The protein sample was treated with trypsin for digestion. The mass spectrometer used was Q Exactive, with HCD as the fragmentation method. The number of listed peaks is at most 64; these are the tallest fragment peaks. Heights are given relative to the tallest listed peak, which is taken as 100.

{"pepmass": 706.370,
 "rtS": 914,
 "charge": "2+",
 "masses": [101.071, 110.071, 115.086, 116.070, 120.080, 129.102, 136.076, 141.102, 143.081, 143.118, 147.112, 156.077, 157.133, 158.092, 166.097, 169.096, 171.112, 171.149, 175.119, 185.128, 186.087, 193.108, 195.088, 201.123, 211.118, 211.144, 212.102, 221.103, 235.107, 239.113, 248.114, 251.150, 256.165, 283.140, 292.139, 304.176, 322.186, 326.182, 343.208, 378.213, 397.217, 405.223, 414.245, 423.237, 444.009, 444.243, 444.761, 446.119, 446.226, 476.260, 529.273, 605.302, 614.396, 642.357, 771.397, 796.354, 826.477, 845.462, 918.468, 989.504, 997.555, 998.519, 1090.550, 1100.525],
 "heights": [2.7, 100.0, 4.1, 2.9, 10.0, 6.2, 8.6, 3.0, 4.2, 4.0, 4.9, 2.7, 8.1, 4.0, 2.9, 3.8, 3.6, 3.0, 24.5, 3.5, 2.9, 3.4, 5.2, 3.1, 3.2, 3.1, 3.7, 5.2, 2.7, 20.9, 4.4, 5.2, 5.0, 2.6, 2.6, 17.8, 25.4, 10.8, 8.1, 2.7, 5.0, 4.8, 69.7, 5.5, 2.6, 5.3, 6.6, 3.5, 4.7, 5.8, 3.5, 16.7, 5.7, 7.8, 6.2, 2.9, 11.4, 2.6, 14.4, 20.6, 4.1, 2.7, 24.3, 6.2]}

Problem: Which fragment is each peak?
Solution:
| m/z | ion |
|---|---|
| 175.119 | y1 +R |
| 343.208 | y3 +PA |
| 414.245 | y4 +A |
| 529.273 | y5 +D |
| 642.357 | y6 +L |
| 771.397 | y7 +E |
| 918.468 | y8 +F |
| 989.504 | y9 +A |
| 1090.550 | y10 +T |
| 185.128 | b2 +AL |
| 322.186 | b3 +H |
| 423.237 | b4 +T |
| 158.092 | y1-NH3 |
| 326.182 | y3-NH3 |
| 397.217 | y4-NH3 |
| 605.302 | y11-H2O 2+ |
| 304.176 | b3-H2O |
| 405.223 | b4-H2O |
| 476.260 | b5-H2O |
| 157.133 | a2 |
| 141.102 | int AP-CO |
| 169.096 | int AP |
| 211.118 | int HT-CO |
| 221.103 | int HT-H2O |
| 239.113 | int HT |
| 251.150 | int LH |
| 110.071 | immonium H |
| 120.080 | immonium F |

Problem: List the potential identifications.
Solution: ALHTAFELDAPAR
Confidence in the match: 0.99

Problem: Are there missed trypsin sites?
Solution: The peptide contains none.

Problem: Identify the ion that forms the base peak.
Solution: m/z 110.071 is labelled immonium H, which refers to the immonium ion of histidine.

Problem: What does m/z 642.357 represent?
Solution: m/z: 642.357 | Ion: y6 | Description: the last 6 residues (LDAPAR), charge 1+